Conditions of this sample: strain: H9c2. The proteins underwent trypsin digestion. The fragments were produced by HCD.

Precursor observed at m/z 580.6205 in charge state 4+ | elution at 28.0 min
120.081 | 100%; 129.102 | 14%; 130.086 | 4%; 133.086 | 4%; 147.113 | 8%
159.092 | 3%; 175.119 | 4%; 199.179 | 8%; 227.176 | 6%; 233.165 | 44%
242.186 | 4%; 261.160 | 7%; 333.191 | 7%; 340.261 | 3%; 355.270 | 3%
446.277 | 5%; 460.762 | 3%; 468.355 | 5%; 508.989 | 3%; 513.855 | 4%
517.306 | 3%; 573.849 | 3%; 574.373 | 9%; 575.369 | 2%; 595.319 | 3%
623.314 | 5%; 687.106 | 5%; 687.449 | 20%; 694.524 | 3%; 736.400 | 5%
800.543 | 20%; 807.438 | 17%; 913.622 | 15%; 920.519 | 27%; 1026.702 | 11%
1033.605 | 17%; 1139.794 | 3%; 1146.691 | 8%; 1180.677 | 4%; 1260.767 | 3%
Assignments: 147.113 y1, 333.191 y2, 446.277 y3, 574.373 y4, 687.449 y5, 800.543 y6, 913.622 y7, 1026.702 y8, 513.855 y8^2, 1139.794 y9, 687.106 y18^3, 261.160 b2, 1180.677 b11, 129.102 y1-H2O, 130.086 y1-NH3, 233.165 a2, 199.179 int. LL-CO, 227.176 int. LL, 242.186 int. LK, 340.261 int. IIL, 355.270 int. LLK, 468.355 int. LLLK, 120.081 imm. F, 159.092 imm. W
Match: FLGDLSHLLAIILLLLKIWK
P(correct): 99%
Precursor error: +1.5 ppm; Share of listed intensity explained: 74%; Cleavages seen: 10 of 19; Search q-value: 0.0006; Measured neutral mass: 2318.453 Da; Stretches of unproven order: F1-L2, G3-I11